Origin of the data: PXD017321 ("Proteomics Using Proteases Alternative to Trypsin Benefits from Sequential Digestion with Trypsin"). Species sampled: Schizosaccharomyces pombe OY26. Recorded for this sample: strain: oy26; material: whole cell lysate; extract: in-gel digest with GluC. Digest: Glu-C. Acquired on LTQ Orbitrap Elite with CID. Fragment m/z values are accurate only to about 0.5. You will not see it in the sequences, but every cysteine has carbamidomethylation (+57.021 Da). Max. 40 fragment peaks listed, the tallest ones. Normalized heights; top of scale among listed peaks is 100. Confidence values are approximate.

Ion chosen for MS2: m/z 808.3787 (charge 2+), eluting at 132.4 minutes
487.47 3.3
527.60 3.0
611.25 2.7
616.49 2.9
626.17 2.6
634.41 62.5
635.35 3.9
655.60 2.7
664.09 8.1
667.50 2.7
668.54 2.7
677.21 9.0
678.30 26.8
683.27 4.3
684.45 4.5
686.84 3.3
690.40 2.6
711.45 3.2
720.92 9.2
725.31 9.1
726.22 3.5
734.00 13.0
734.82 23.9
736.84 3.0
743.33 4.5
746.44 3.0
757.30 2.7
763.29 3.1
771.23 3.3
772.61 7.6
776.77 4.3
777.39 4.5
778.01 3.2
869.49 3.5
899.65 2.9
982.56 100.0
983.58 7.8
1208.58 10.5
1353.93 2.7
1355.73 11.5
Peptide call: (ac)-SDSFFKDIPEFLE
Certainty: 99%
Intensity explained: 58%; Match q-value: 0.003; Source protein: Uncharacterized protein C31F10.16 (SPBC31F10.16, P87317); Organism: Schizosaccharomyces pombe; Observed mass: 1614.743 Da
Peak assignments: 634.41 = y5, 869.49 = b7, 982.56 = b8, 1208.58 = b10, 1355.73 = b11, 734.82 = b12 2+ or y12-H2O 2+, 635.35 = y5 isotope, 983.58 = b8 isotope